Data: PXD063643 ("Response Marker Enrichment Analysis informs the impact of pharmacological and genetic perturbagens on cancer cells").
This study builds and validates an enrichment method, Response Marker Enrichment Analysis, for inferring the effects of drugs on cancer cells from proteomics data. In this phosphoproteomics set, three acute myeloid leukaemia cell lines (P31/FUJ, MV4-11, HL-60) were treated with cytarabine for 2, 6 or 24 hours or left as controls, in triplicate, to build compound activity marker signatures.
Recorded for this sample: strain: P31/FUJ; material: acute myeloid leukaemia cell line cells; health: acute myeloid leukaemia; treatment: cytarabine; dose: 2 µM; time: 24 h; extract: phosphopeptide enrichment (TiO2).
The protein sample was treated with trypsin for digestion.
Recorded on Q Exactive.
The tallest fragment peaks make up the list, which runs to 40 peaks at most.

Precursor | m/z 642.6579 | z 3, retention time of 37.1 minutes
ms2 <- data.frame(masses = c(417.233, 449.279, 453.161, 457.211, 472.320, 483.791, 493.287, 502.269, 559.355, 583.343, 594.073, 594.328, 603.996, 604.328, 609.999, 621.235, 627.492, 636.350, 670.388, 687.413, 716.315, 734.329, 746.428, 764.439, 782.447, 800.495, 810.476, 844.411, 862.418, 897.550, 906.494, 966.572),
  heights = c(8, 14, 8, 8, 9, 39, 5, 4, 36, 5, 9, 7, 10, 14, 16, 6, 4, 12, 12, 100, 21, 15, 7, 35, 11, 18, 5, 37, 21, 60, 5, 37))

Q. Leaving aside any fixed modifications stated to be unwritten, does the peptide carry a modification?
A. Modified: yes (phosphorylation on S3 and phosphorylation on S8).

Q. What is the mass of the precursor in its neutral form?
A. 1924.952 Da. Working: subtract the proton mass 1.00728 from the m/z, then multiply by 3.

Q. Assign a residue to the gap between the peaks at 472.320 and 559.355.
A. Here the gap is 87.035, a match for serine (S) with its residue mass of 87.032.

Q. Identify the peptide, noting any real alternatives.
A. ERS[+79.9663]PALKS[+79.9663]PLQSVVVR
Assignment confidence: secure, 99%
Lower-ranked matches: none close

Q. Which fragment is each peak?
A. {"449.279": "y8(2+)", "472.320": "y4", "483.791": "y9-H3PO4(2+)", "559.355": "y5", "609.999": "precursor-H3PO4(3+)", "621.235": "b5", "636.350": "b6-H3PO4", "670.388": "y6-NH3", "687.413": "y6", "716.315": "b6-H2O", "734.329": "b6", "764.439": "b7-H3PO4", "800.495": "y7", "844.411": "b7-H2O", "862.418": "b7", "897.550": "y8", "966.572": "y9-H3PO4"}

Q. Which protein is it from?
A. Thyroid hormone receptor-associated protein 3 (THRAP3, Q9Y2W1), residues 246 to 261.

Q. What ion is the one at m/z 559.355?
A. The ion y5 gives the peak at m/z 559.355; it corresponds to the last 5 residues (SVVVR), charge 1+.

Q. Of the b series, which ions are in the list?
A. b5, b6 and b7.